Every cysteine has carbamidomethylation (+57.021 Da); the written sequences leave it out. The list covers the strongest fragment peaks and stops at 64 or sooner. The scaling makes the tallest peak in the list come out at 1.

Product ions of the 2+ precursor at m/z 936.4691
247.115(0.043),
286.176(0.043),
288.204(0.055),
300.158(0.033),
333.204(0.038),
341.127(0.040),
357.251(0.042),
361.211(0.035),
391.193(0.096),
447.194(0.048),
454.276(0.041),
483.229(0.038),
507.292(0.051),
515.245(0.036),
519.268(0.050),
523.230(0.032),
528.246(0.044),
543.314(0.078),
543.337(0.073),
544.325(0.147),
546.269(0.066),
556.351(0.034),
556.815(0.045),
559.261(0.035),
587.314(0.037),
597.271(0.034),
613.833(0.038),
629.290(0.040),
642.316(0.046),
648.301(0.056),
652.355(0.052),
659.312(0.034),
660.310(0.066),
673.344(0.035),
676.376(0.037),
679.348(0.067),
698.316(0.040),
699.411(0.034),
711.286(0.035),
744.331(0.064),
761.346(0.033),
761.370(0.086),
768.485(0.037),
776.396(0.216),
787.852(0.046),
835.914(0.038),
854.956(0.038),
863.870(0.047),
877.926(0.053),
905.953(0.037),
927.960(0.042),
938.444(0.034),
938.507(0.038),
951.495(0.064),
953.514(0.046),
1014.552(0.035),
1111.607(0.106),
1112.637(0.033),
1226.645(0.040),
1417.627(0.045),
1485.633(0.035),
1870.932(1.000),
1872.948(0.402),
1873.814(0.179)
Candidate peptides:
1. VM[Oxidation]LGETNPIDSK[Formyl]PGTIR, outside chance, 25%
2. VM[Oxidation]LGETNPIDS[Formyl]KPGTIR, outside chance, 10%
Localization is not certain.
Peak annotations (top candidate): b2 = 247.115, y2 = 288.204, b5-H2O = 528.246, b6-H2O = 629.290, y6 = 699.411, b7-NH3 = 744.331, b7 = 761.346, y16-H2O^2 = 877.926, precursor-NH3^2 = 927.960, y9 = 1014.552, y10 = 1111.607

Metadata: Sample details: extract: PBS wash with protease inhibitors. The peptides come from proteins digested with trypsin. Note that the instrument was timsTOF Pro.